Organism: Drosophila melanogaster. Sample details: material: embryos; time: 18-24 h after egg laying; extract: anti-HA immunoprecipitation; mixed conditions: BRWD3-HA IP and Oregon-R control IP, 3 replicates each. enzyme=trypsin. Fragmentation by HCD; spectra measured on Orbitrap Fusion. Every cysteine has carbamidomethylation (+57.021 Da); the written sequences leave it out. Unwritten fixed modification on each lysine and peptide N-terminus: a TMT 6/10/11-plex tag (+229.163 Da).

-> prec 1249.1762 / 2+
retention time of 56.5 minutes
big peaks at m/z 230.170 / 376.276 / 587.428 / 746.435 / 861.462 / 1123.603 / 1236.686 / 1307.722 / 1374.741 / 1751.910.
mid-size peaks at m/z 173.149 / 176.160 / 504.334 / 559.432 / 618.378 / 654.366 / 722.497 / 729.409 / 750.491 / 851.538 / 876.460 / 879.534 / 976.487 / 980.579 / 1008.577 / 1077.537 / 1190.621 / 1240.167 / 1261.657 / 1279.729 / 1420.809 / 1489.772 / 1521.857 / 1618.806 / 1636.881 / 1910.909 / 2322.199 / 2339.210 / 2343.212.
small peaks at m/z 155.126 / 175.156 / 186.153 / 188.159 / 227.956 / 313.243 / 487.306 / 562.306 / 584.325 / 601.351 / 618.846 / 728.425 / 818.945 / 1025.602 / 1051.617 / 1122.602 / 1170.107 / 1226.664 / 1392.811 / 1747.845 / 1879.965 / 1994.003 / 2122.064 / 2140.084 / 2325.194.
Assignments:
  230.170 tag ion
  376.276 y1
  487.306 y2-17
  504.334 y2
  559.432 a1
  587.428 b1
  601.351 y3-17
  618.378 y3
  654.366 b7^2+
  722.497 a2
  728.425 y4-18
  729.409 y4-17
  746.435 y4
  750.491 b2
  818.945 b10^2+
  851.538 a3
  861.462 y5
  876.460 b11^2+
  879.534 b3
  976.487 y6
  980.579 a4
  1008.577 b4
  1077.537 y7
  1123.603 b5
  1190.621 y8
  1236.686 b6
  1240.167 p-18^2+
  1261.657 y9
  1279.729 a7
  1307.722 b7
  1374.741 y10
  1392.811 a8
  1420.809 b8
  1489.772 y11
  1521.857 b9
  1618.806 y12
  1636.881 b10
  1747.845 y13
  1751.910 b11
  1879.965 b12
  1910.909 y14
  1994.003 b13
  2122.064 b14
ID: KYEEDLALTDDQNQK (secure)
Mods: only the fixed ones | Formula: C100[13C]12H180N23[15N]3O37 | Calculated monoisotopic mass: 2496.3316 Da | Mass error: +2.5 ppm | Cleavages seen: 14 of 14 | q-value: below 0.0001 | Precursor neutral mass: 2496.338 Da | Stretches of unproven order: none